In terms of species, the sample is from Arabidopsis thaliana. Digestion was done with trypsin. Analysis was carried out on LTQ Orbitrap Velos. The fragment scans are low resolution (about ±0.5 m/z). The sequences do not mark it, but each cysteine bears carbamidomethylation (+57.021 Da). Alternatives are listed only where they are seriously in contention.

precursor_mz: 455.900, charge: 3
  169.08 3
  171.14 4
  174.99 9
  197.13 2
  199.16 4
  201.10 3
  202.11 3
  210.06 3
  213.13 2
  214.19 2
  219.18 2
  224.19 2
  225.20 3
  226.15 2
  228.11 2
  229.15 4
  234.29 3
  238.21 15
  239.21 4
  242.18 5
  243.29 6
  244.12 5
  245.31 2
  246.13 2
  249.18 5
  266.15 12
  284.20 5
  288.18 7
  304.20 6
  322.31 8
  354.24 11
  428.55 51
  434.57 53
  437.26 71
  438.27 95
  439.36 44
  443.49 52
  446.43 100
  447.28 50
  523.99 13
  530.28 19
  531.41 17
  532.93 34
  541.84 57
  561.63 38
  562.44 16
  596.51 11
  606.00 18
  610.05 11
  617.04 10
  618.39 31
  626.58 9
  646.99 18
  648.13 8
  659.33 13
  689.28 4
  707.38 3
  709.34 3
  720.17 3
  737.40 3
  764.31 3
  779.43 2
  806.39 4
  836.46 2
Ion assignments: [(174.99, "y1+"), (266.15, "b2-H2O+ or y4++"), (284.20, "b2+"), (288.18, "y2+"), (354.24, "b5++"), (530.28, "y4+"), (541.84, "y8++"), (596.51, "b9++"), (606.00, "y9++"), (659.33, "y5+"), (707.38, "b5+"), (806.39, "y6+"), (836.46, "b6+")]
Best match: (ac)-IKFEM(ox)EQNLR
Match confidence: fair, 65%
Neutral mass: 1364.678 Da